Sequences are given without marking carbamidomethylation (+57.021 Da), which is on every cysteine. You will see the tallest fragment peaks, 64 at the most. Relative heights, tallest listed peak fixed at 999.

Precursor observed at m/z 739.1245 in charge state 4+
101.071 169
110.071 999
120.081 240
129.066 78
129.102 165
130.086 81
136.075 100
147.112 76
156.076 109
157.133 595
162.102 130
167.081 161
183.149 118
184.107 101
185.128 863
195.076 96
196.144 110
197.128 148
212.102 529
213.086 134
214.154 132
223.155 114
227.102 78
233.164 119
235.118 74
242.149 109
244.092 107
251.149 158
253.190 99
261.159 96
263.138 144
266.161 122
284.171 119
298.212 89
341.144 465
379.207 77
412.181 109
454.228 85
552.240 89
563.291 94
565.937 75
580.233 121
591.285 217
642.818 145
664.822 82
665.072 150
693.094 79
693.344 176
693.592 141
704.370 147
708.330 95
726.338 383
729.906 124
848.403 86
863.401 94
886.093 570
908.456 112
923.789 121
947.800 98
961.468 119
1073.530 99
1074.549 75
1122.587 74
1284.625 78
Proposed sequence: IALPDQIHIQEPNEAPNPLHPESEHK
Probability: 90%
Also possible: none close
Mods: none; Calculated mass: 2952.4730 Da; Precursor mass error: -1.4 ppm; From protein: 40S ribosomal protein S3 (bma-rps-3, A0A0J9XU21); Residues: 205-230; Species: Brugia malayi; Neutral mass: 2952.469 Da; Order taken from the database: I1-A2, P4-E11, P12-A15, P16-N17, P18-L19, P21-E24
Peak identities: 101.071 is Q immonium | 110.071 is H immonium | 129.102 is y1-H2O | 130.086 is y1-NH3 | 147.112 is y1 | 157.133 is a2 | 184.107 is int PN-CO | 185.128 is b2 | 212.102 is int PN | 213.086 is int PD | 214.154 is int QI-CO | 223.155 is int IH-CO | 227.102 is int EP | 235.118 is int HP | 242.149 is int QI | 244.092 is int DQ | 251.149 is int IH | 266.161 is y2-H2O | 284.171 is y2 | 298.212 is b3 | 341.144 is int PDQ | 379.207 is int QIH | 412.181 is int PNEA | 454.228 is int LPDQ | 565.937 is y15+++ | 580.233 is int PESEH | 591.285 is int PDQIH | 642.818 is y11++ | 664.822 is y23++++ | 665.072 is y23++++ M+1 | 693.094 is y24++++ | 693.344 is y24++++ M+1 | 693.592 is y24++++ M+2 | 704.370 is int PDQIHI | 708.330 is y6-H2O | 726.338 is y6 | 848.403 is y15++ | 863.401 is y7 | 886.093 is y23+++ | 923.789 is y24+++ | 1073.530 is y9 | 1284.625 is y11

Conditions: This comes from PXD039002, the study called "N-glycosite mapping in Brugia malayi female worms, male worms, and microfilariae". This sample is of Brugia malayi origin. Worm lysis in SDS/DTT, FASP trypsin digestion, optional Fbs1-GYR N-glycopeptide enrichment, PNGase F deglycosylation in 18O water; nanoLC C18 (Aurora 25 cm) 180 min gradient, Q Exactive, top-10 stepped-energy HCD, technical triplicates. Digested with trypsin. Data were collected with HCD fragmentation on Q Exactive.